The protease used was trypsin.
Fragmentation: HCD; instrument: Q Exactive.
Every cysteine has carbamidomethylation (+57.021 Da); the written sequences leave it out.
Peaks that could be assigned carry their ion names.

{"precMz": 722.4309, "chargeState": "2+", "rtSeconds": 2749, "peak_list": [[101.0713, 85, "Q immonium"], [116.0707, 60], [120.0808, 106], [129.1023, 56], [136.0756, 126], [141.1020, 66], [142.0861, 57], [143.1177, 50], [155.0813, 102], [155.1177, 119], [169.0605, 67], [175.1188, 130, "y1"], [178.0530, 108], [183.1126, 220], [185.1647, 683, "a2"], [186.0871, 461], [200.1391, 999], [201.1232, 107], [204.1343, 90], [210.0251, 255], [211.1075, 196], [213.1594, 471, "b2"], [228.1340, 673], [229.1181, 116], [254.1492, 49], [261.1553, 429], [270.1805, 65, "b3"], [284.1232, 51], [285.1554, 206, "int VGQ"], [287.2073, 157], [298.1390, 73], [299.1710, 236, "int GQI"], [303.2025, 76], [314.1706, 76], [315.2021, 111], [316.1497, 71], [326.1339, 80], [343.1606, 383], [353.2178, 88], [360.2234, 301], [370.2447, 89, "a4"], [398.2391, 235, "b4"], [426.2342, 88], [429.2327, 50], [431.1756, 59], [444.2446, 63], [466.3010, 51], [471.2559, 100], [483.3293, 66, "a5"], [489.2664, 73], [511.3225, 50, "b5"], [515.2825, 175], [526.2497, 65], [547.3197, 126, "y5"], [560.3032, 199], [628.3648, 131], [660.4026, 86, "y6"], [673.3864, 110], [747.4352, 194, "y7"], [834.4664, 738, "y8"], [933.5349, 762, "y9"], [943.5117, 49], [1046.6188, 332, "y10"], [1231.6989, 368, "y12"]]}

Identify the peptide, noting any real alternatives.
LVGQIVSSITASLR (confident)

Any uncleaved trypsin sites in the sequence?
No missed cleavages.

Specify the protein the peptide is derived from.
Tubulin_C domain-containing protein (A0A1I8HG67), residues 375 to 388 (shared; other genes: 3).

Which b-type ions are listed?
b2, b3, b4 and b5.

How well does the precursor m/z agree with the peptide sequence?
With a calculated m/z of 722.4301, the error comes to +1.1 ppm.